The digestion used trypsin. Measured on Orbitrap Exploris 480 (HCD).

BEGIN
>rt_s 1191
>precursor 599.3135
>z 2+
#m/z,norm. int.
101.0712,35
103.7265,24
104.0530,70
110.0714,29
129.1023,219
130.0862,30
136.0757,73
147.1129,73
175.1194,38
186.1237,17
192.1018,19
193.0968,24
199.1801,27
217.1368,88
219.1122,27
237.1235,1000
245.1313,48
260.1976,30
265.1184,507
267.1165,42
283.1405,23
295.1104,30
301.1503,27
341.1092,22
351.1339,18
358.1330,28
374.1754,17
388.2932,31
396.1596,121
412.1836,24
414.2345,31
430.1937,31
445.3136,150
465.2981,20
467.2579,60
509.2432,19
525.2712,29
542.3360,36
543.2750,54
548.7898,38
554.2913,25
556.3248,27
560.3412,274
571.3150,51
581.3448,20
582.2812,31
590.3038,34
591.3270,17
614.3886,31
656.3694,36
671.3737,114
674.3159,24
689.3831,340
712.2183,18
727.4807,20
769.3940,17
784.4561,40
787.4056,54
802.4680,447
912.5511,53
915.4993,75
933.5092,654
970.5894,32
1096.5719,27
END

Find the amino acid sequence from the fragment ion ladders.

Precursor (2+) at m/z 599.3135: neutral mass 1196.612 Da.

y series | from C-terminus | start H2O + H+ (19.018):
y1 147.1129: +128.0951 = K
y2 260.1976: +113.0847 = L/I
y3 388.2932: +128.0956 = K
y4 445.3136: +57.0204 = G
y5 560.3412: +115.0276 = tentatively D
y6 689.3831: +129.0419 = E
y7 802.4680: +113.0849 = L/I
y8 933.5092: +131.0412 = M
y9 1096.5719: +163.0627 = Y
The last y ion falls 101.05 short of MH+, which corresponds to T

Starting from a proton (1.007), the b series reads from the N-terminus:
b2 265.1184: +264.1111 = a gap, perhaps T + Y
b3 396.1596: +131.0412 = M
b4 509.2432: +113.0836 = L/I

Result: TYMLE<115.0276>GKLK, incomplete where a mass is shown. I and L are not distinguished.

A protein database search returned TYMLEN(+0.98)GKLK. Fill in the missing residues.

Gap 115.0276 -> N(+0.98) (115.027)
Its calculated mass is 1196.611 Da, and the precursor gives 1196.612.

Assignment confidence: 0.99
Ion assignments:
147.1129 → y1
260.1976 → y2
388.2932 → y3
445.3136 → y4
560.3412 → y5
689.3831 → y6
802.4680 → y7
933.5092 → y8
467.2579 → y8++
1096.5719 → y9
548.7898 → y9++
265.1184 → b2
396.1596 → b3
509.2432 → b4
129.1023 → y1-H2O
130.0862 → y1-NH3
671.3737 → y6-H2O
784.4561 → y7-H2O
915.4993 → y8-H2O
237.1235 → a2
590.3038 → precursor-H2O++
186.1237 → GK internal
217.1368 → ML-CO internal
245.1313 → ML internal
267.1165 → YM-CO internal
295.1104 → YM internal
301.1503 → N(+0.98)GK internal
374.1754 → MLE internal
414.2345 → N(+0.98)GKL internal
430.1937 → EN(+0.98)GK internal
104.0530 → imm M
136.0757 → imm Y